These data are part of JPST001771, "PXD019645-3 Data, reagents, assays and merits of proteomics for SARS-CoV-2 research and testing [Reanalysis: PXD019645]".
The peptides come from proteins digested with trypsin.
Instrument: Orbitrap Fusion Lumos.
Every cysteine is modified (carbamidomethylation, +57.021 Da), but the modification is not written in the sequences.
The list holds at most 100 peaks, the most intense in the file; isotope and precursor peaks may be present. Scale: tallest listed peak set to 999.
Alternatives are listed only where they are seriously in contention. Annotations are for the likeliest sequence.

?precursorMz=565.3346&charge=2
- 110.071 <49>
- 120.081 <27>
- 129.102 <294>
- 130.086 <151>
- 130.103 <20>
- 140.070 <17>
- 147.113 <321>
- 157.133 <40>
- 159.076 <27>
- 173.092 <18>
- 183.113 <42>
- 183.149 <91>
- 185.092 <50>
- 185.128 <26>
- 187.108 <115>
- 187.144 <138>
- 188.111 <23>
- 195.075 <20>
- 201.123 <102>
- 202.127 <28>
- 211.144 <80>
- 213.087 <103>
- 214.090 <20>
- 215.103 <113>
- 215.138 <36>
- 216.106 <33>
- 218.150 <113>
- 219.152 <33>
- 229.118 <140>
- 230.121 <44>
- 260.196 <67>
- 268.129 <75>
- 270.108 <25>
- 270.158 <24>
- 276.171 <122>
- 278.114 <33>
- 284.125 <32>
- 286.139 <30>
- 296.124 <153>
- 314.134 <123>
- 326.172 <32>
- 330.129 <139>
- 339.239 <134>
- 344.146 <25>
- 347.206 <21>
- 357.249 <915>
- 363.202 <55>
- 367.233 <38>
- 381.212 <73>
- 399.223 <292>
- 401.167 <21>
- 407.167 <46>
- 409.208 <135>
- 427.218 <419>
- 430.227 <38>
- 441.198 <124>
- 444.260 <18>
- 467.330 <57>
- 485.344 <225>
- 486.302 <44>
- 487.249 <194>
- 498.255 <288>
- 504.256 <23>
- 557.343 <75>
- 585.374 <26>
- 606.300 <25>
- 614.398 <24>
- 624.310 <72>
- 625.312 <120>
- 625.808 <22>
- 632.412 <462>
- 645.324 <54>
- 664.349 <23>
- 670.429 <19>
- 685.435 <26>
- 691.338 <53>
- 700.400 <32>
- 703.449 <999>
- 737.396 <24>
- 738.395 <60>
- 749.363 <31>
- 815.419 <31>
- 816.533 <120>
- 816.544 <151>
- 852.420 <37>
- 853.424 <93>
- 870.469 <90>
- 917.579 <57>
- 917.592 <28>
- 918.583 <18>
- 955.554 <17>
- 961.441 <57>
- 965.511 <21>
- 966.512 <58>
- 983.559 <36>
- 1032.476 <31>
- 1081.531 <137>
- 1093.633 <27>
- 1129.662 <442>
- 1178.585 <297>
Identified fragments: 120.081 -> imm. F, 129.102 -> y1-H2O, 130.086 -> y1-NH3, 147.113 -> y1, 157.133 -> int. LA-CO, 183.149 -> int. PI-CO, 185.092 -> a2, 185.128 -> int. LA, 187.144 -> int. TL-CO, 195.075 -> b2-H2O, 211.144 -> int. PI, 213.087 -> b2, 214.090 -> b2 M+1, 215.138 -> int. TL, 260.196 -> y2, 276.171 -> int. FK, 286.139 -> a3, 296.124 -> b3-H2O, 314.134 -> b3, 339.239 -> y3-H2O, 347.206 -> int. AFK, 357.249 -> y3, 399.223 -> a4, 409.208 -> b4-H2O, 427.218 -> b4, 444.260 -> int. AFKP, 467.330 -> y4-H2O, 485.344 -> y4, 498.255 -> b5, 632.412 -> y5, 645.324 -> b6, 703.449 -> y6, 816.533 -> y7, 870.469 -> b8, 917.579 -> y8, 918.583 -> y8 M+1, 955.554 -> a9, 983.559 -> b9, 1129.662 -> p
Leading candidate: (-17.03)-QTTLAFKPIK
Posterior probability: 0.99
Lower-ranked matches: none found
PTMs: cyclisation to pyroglutamate on the N-terminus
Theoretical neutral mass: 1128.6543 Da
Share of listed intensity explained: 65%
Backbone bonds with an ion: 8 of 9
Neutral mass: 1128.655 Da